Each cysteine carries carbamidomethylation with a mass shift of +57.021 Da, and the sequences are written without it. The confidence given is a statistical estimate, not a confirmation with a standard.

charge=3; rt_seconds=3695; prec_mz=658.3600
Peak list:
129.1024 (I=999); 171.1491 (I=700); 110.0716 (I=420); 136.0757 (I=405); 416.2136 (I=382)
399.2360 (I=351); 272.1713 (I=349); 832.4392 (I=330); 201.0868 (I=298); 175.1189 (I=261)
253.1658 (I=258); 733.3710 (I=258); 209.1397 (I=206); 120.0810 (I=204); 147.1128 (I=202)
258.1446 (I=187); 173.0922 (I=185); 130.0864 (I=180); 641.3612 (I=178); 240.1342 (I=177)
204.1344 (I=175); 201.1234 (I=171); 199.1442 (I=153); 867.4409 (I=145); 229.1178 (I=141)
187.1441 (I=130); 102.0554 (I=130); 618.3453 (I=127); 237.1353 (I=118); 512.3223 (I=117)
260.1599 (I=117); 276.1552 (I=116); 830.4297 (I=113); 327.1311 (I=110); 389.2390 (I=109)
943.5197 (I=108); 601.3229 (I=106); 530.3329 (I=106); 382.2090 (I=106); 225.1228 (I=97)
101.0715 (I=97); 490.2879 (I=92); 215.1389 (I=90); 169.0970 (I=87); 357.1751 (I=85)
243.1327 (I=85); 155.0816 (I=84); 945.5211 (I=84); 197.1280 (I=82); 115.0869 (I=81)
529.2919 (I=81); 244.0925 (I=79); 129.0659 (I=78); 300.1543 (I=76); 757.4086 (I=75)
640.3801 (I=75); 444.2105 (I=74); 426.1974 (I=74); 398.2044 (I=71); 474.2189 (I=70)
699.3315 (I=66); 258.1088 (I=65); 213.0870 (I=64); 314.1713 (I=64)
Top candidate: VVDEKTKDLIVDQTIEK
Confidence: strong
Close rivals: nothing close
Chemical formula: C86H149N21O31; Monoisotopic mass: 1972.0728 Da; Error: -7.4 ppm; Source protein: Protein numb homolog (NUMB, P49757); Position in protein: 97-113; Protein's organism: Homo sapiens
Annotated peaks:
101.0715 → imm. Q
102.0554 → imm. E
129.1024 → y1-H2O
130.0864 → y1-NH3
147.1128 → y1
171.1491 → a2
199.1442 → b2
237.1353 → y4-NH3++
258.1446 → y2-H2O
276.1552 → y2
314.1713 → b3
389.2390 → y3
444.2105 → int VDQT
474.2189 → int DEKT
490.2879 → y4
601.3229 → y5-NH3
618.3453 → y5
733.3710 → y6
832.4392 → y7
945.5211 → y8

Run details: Species: Homo sapiens. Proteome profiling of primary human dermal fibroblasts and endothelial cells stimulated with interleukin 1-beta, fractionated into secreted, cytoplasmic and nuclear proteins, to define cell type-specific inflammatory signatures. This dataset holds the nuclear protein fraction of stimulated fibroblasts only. Recorded for this sample: material: fibroblast cells; treatment: interleukin 1-beta; extract: nuclear protein fraction; method: data-dependent LC-MS/MS, Q Exactive, label-free. Digest: trypsin. Spectra were acquired by HCD fragmentation.